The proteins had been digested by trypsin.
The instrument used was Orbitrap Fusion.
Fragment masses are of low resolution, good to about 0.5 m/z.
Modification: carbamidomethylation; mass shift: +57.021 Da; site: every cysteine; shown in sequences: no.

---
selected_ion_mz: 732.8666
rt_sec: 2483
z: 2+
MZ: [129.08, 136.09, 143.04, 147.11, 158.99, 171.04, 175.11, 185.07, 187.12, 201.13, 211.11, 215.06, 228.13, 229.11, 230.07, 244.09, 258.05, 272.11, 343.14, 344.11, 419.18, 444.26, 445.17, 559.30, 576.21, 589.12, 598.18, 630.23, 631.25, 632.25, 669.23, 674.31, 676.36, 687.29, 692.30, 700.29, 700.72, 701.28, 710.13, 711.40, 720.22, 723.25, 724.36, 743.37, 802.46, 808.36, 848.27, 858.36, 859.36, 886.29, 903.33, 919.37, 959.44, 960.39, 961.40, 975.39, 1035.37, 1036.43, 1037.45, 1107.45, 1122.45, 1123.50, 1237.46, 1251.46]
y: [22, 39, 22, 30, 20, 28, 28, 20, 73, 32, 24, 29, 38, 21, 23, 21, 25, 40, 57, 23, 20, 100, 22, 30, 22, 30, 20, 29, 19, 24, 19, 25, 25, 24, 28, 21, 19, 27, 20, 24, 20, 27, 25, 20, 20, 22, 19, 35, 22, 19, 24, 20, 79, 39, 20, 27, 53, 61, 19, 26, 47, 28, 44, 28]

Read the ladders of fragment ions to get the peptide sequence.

In neutral form, the 2+ precursor at m/z 732.8666 has a mass of 1463.719 Da.

y series from the C-terminal end, starting value H2O + H+ (19.018):
y1 147.11: +128.09 = K/Q
y 444.26: +297.15 = a gap that may be C(+57.02) + H (this step gives no order)
y 559.30: +115.04 = D
y 630.23: +70.93 = A
y 743.37: +113.14 = L/I
y 858.36: +114.99 = D
y 959.44: +101.08 = T
y 1122.45: +163.01 = Y
y 1237.46: +115.01 = D
Last y ion to MH+: 227.27 = a gap that may be A + R, or K/Q + V, or L/I + N (this step gives no order)

b series, N-terminal residue first, counted from a proton (1.007):
b2 228.13: +227.12 = a gap that may be A + R, or K/Q + V, or L/I + N (this step gives no order)
b3 343.14: +115.01 = D

These singly charged ions give only part of the sequence: {227.12}DYTDLAD{297.15}(K/Q). L is written for L/I.

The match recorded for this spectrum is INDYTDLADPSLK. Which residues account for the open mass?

IN weighs 227.127, for the gap of 227.12.
PSL weighs 297.169, for the gap of 297.15.
Its calculated mass is 1463.714 Da, and the precursor gives 1463.719.

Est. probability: 99%
Interpreted peaks: 129.08: y1-H2O, 136.09: Y immonium, 147.11: y1, 211.11: b2-NH3, 228.13: b2, 343.14: b3, 444.26: y4, 445.17: y4 isotope, 559.30: y5, 589.12: b5-H2O, 630.23: y6, 676.36: y12++, 743.37: y7, 858.36: y8, 859.36: y8 isotope, 959.44: y9, 960.39: y9 isotope, 1122.45: y10, 1123.50: y10 isotope, 1237.46: y11